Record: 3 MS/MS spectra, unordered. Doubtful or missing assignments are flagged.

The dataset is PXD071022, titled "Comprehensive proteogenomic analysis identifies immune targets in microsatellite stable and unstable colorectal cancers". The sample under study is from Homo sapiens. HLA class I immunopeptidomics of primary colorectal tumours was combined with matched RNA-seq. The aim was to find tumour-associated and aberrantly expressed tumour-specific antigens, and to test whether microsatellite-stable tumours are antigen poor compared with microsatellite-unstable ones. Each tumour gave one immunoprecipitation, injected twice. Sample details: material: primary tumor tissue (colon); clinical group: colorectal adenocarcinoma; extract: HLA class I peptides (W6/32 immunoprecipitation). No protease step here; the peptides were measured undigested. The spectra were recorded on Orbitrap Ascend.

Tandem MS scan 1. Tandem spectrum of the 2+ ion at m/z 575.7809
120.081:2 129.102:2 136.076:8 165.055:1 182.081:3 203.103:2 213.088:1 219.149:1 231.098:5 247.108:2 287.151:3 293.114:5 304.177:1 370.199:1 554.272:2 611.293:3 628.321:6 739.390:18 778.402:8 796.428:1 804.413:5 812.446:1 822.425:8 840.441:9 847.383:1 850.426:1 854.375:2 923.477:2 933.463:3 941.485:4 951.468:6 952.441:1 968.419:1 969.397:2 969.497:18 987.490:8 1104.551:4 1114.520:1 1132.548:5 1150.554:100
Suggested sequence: FRYSGKTEY (99%)
Chemical formula: C53H75N13O16
Precursor error: +1.5 ppm
Explained intensity: 66%
Taxon: Homo sapiens
Stretches of unproven order: F1-R2, Y3-S4
Fragment annotation:
1150.55 → parent
739.39 → b6
840.44 → b7
136.08 → Imm-Y
822.43 → b7-H2O
951.47 → b8-H2O
293.11 → y2-H2O
611.29 → b5
287.15 → b2-NH3
182.08 → y1
120.08 → Imm-F
554.27 → b4
304.18 → b2
812.45 → a7
370.20 → b6^2+
847.38 → y7

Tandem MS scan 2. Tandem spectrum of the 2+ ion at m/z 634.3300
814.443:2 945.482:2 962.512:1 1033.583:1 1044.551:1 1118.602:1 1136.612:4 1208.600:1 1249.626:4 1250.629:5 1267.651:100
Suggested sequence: RPRHQGVMVGM (60%)
Fragment annotation:
1267.65 → parent
945.48 → b8-NH3
814.44 → b7-NH3
962.51 → b8
1118.60 → b10
1044.55 → b9-NH3

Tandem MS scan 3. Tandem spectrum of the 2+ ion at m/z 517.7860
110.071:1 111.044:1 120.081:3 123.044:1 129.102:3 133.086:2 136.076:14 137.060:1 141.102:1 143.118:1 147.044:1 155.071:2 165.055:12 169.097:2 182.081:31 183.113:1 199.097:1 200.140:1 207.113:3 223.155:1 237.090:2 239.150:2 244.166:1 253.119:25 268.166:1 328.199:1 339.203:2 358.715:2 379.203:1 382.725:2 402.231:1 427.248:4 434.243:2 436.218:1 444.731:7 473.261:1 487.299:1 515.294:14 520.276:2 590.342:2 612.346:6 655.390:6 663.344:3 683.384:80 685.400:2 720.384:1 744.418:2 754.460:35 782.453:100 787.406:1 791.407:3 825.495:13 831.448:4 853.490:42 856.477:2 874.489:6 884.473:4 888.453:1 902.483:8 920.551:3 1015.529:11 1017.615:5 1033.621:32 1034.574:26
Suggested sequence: VRSTAPAVAY (99%)
Chemical formula: C46H75N13O14
Precursor error: +1.7 ppm
Explained intensity: 69%
Taxon: Homo sapiens
Stretches of unproven order: V1-A5
Fragment annotation:
782.45 → b8
683.38 → b7
853.49 → b9
754.46 → a8
182.08 → y1
253.12 → y2
136.08 → Imm-Y
515.29 → b5
825.50 → a9
655.39 → a7
612.35 → b6
427.25 → b9^2+
169.10 → internal-AP
382.73 → b8-H2O^2+
520.28 → y5
239.15 → b2-NH3
339.20 → internal-APAV
487.30 → a5
141.10 → internal-AP-CO
268.17 → internal-PAV